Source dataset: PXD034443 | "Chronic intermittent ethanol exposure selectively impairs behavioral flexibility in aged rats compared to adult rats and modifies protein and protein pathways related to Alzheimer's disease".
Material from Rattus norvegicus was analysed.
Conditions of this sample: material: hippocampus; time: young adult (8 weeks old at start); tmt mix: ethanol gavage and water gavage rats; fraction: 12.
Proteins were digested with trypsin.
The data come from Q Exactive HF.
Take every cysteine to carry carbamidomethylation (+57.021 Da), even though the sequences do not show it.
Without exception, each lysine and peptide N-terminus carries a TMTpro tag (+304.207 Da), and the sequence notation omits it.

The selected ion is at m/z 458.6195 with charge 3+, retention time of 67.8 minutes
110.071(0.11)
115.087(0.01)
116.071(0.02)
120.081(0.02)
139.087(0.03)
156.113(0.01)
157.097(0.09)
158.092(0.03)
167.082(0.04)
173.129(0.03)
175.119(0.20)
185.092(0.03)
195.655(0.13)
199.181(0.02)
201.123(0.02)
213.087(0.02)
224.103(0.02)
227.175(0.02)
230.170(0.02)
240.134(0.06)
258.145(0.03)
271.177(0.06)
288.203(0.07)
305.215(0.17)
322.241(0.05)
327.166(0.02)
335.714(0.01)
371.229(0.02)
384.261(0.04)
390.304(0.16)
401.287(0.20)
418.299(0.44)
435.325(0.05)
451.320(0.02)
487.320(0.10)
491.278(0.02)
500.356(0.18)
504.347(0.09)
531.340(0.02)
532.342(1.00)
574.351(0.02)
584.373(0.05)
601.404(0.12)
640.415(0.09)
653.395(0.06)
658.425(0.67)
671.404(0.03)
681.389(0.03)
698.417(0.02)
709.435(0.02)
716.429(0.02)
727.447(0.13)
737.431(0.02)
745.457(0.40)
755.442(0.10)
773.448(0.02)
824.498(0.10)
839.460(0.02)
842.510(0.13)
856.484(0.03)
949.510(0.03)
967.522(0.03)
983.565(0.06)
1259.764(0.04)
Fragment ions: internal-PS-CO (157.10), y1-NH3 (158.09), internal-PS-H2O (167.08), internal-TV-CO (173.13), y1 (175.12), internal-PS (185.09), internal-LL-CO (199.18), internal-TV (201.12), internal-LL (227.18), internal-GTV-H2O (240.13), internal-GTV (258.15), y2-NH3 (271.18), y2 (288.20), cleaved tag (305.22), internal-GTVL (371.23), y3-NH3 (384.26), a1 (390.30), y3 (401.29), b1 (418.30), y4 (500.36), a2 (504.35), b2 (532.34), y5-NH3 (584.37), y5 (601.40), y6-H2O (640.42), y6 (658.43), b4-H2O (698.42), b4 (716.43), y7-H2O (727.45), y7 (745.46), b5-H2O (755.44), b5 (773.45), y8-H2O (824.50), y8 (842.51), b6-H2O (856.48)
Best candidate: INPSGTVLLR (confident, 99%)
Precursor error: +0.3 ppm
Backbone bonds with an ion: 9 of 9
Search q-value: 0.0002
Protein match: Alpha-galactosidase (Gla, A6IVG1)
Residues: 409-418
Species: Rattus norvegicus
Residues whose order the peaks leave open: none